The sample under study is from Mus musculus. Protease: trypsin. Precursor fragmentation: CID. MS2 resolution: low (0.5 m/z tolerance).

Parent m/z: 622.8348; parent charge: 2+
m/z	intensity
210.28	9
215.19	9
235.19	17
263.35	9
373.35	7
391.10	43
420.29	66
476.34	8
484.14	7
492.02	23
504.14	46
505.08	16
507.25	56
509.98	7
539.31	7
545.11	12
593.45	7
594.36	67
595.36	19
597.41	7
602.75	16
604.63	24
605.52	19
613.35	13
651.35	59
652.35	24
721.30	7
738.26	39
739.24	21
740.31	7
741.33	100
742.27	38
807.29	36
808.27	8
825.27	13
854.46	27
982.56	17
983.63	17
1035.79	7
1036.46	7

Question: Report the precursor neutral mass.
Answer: 1243.655 Da, the result of (m/z minus 1.00728) times 2.

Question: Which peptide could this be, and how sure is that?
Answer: DFQLFSSPLGK[Label:13C(6)]
How sure: 99%

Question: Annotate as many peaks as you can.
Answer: 210.28 y2, 420.29 y4, 507.25 y5, 594.36 y6, 741.33 y7, 854.46 y8, 982.56 y9, 492.02 y9(2+), 391.10 b3, 504.14 b4, 651.35 b5, 738.26 b6, 825.27 b7, 721.30 b6-17, 807.29 b7-18, 235.19 a2, 476.34 a4, 505.08 b4 M+1, 595.36 y6 M+1, 652.35 b5 M+1, 739.24 b6 M+1, 742.27 y7 M+1

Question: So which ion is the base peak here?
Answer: Identity of m/z 741.33: y7 - the last 7 residues (FSSPLGK), charge 1+.

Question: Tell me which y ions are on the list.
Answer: y2, y4, y5, y6, y7, y8 and y9.